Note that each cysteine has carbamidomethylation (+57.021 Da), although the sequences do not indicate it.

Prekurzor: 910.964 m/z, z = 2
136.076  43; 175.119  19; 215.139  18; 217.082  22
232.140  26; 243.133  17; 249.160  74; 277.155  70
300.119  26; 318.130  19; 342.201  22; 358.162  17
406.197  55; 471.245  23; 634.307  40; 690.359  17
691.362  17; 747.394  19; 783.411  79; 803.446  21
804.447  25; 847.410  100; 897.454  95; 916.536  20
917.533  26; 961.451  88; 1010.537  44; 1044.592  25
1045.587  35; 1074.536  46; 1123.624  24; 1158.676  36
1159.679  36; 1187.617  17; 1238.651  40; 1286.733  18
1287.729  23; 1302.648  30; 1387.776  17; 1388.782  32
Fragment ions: 136.076 is imm. Y; 175.119 is y1; 215.139 is LE-CO internal; 232.140 is y2; 243.133 is LE internal; 249.160 is a2; 277.155 is b2; 342.201 is IDL internal; 358.162 is EID internal; 406.197 is b3; 471.245 is LEID internal; 634.307 is b5; 747.394 is b6; 783.411 is y8-CH4SO; 847.410 is y8; 897.454 is y9-CH4SO; 961.451 is y9; 1010.537 is y10-CH4SO; 1074.536 is y10; 1123.624 is y11-CH4SO; 1187.617 is y11; 1238.651 is y12-CH4SO; 1302.648 is y12
Shortlist:
#1 YLEIDLINPSNM[Oxidation]AVGR, probability 99%
Calculated monoisotopic mass: 1819.9138 Da | Intensity explained: 71% | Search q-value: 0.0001 | Neutral mass: 1819.913 Da

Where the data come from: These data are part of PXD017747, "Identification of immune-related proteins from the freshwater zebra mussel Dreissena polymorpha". Sample organism: Dreissena polymorpha. Proteins were proteolysed with trypsin. Spectrometer: Q Exactive HF.